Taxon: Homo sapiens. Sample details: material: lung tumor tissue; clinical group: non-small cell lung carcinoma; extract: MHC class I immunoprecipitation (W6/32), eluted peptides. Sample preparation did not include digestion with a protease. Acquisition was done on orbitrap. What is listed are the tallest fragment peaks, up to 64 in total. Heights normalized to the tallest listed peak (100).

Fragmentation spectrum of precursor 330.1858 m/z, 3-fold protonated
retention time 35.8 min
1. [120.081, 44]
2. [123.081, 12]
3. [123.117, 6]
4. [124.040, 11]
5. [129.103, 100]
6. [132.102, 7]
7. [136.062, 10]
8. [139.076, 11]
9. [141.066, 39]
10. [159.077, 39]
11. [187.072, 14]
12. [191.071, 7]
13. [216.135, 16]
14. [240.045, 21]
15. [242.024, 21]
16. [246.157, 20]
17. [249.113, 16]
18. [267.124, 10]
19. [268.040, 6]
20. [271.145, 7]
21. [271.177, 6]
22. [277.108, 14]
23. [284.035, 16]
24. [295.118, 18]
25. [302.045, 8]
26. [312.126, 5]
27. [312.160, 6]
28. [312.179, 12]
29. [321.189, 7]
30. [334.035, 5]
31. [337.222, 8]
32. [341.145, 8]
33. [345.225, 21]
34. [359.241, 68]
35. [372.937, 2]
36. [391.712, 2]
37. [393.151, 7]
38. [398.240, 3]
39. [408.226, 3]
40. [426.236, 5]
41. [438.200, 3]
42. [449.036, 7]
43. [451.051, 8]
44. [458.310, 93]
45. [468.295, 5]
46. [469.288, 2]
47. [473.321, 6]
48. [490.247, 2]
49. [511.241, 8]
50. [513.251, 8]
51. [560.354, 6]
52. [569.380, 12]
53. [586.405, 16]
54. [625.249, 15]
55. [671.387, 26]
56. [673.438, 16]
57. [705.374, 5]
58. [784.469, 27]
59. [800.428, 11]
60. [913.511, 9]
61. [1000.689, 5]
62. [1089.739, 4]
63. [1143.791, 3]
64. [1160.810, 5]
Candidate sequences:
  GEESKVARL (99%)
Modifications: none
Formula: C41H73N13O15
Explained intensity: 33%
Bonds covered: 6 of 8
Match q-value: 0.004
From protein: Trafficking protein particle complex subunit 8 (TRAPPC8, Q9Y2L5)
Protein positions: 816-824
Residues the ladder does not order: G1-E2, A7-R8
Peak identities: y1 at 132.102, a2 at 159.077, b2 at 187.072, y2-NH3 at 271.177, y6++ at 337.222, y3 at 359.241, y4 at 458.310, y5-NH3 at 569.380, y5 at 586.405, y6 at 673.438, y7-H2O at 784.469, y8-H2O at 913.511